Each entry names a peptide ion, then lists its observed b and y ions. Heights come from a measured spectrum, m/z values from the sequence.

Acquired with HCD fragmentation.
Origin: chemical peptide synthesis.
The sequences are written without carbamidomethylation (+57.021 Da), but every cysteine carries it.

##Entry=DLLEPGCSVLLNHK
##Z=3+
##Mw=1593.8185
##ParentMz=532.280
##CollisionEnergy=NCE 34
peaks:
147.11=25.0 y1
229.12=80.3 b2
284.17=22.1 y2
342.20=13.3 b3
398.21=23.8 y3
471.24=3.6 b4
485.76=8.3 y8^2
511.30=28.9 y4
514.27=7.8 y9^2
562.80=100.0 y10^2
624.38=44.2 y5
723.45=13.3 y6
810.48=31.4 y7
970.51=13.7 y8
1027.54=28.0 y9
1124.59=21.0 y10

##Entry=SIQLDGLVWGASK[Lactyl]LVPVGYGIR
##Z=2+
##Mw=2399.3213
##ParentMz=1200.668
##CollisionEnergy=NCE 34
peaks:
175.12=10.3 y1
201.12=8.0 b2
288.20=1.4 y2
329.18=16.4 b3
345.22=6.1 y3
442.27=3.2 b4
508.29=2.8 y4
557.29=1.9 b5
565.31=12.2 y5
614.31=5.9 b6
664.38=2.8 y6
714.38=0.8 b13^2
727.40=6.2 b7
761.43=100.0 y7
826.47=3.1 b8
860.50=19.1 y8
973.58=13.1 y9
1012.55=1.8 b9
1069.57=1.4 b10
1140.60=0.8 b11
1173.70=8.2 y10
1227.64=0.3 b12
1260.73=17.9 y11
1331.77=12.1 y12
1388.79=46.3 y13
1540.84=0.4 b14
1574.87=52.3 y14
1673.94=18.8 y15
1787.02=1.9 y16
1844.04=4.8 y17
1959.07=2.5 y18

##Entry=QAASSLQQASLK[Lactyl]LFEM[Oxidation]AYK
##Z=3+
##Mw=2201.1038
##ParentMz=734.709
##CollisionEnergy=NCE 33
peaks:
136.07=36.7 immonium Y
147.11=30.2 y1
200.10=21.4 b2
271.14=13.1 b3
310.18=31.2 y2
329.15=3.2 y5^2
358.17=5.3 b4
381.21=19.1 y3
445.20=23.0 b5
459.23=3.7 y7^2
528.25=29.9 y4
558.29=38.5 b6
559.28=16.4 y8^2
657.29=35.0 y5
686.35=26.4 b7
804.36=93.1 y6
814.41=13.7 b8
885.44=10.1 b9
917.44=100.0 y7
972.47=9.1 b10
1085.56=13.3 b11
1117.56=64.3 y8
1230.64=19.6 y9
1285.67=3.7 b12
1317.68=38.6 y10
1388.71=14.4 y11

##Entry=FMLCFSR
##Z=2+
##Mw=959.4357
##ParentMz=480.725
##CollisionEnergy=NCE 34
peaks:
175.12=22.1 y1
262.15=4.7 y2
279.12=12.8 b2
285.13=1.3 y4^2
341.67=0.8 y5^2
392.20=7.3 b3
407.19=0.9 y6^2
409.22=16.1 y3
552.23=5.6 b4
569.25=51.6 y4
682.33=100.0 y5
813.37=29.3 y6